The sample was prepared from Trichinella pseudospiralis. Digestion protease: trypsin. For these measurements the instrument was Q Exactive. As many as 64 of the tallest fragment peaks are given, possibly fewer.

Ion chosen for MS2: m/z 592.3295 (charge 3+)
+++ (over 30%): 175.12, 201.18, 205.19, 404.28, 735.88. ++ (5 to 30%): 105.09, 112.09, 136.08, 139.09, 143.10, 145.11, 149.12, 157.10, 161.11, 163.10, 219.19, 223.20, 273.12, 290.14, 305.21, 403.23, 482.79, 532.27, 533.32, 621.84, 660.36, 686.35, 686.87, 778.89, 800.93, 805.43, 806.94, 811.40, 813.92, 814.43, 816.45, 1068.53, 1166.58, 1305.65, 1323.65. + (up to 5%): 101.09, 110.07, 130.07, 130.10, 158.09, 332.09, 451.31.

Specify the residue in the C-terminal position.
Arginine (R).

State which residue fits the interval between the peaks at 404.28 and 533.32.
The peaks are 129.04 apart, matching glutamate (E) with residue mass 129.04.

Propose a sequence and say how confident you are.
  [iTRAQ8plex]-VEYDK[iTRAQ8plex]ELDR 99%

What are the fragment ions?
175.12: y1; 290.14: y2; 403.23: y3; 532.27: y4; 482.79: y5²⁺; 621.84: y7²⁺; 686.35: y8²⁺; 404.28: b1; 533.32: b2; 811.40: b4; 686.87: b6²⁺; 800.93: b8²⁺; 158.09: y1-NH3; 273.12: y2-NH3; 112.09: imm R-NH3; 136.08: imm Y; 305.21: cleaved tag

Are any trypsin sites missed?
The number of missed sites is 1: after K5.

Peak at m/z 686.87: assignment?
m/z 686.87: b6²⁺, the first 6 residues (VEYDKE), charge 2+.

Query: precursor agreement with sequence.
-3.1 ppm, based on a calculated m/z of 592.3314.